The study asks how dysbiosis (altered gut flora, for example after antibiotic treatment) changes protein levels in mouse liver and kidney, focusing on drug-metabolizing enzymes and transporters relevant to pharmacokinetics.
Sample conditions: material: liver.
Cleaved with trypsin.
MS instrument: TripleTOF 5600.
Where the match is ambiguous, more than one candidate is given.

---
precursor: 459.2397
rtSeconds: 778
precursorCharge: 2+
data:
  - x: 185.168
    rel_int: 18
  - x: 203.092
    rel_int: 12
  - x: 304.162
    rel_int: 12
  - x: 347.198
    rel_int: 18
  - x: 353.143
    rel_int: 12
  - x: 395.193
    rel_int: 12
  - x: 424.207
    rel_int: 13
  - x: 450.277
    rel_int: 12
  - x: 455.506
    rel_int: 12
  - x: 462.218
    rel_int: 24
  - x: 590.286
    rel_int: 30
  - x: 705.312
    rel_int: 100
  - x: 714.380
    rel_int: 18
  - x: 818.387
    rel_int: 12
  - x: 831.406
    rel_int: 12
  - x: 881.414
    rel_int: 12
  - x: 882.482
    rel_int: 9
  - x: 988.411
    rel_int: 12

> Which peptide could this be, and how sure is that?
VIDQDTAR - 99%

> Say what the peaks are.
185.17: a2
347.20: y3
590.29: y5
705.31: y6
818.39: y7

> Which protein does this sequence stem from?
Cell surface hyaluronidase (Cemip2, Q5FWI3), residues 271 to 278.

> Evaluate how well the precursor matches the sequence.
Theory gives m/z 459.2380; the error is then +3.7 ppm.

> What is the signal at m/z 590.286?
You are looking at y5 at m/z 590.286, which corresponds to the last 5 residues (QDTAR), charge 1+.

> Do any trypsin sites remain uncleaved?
No.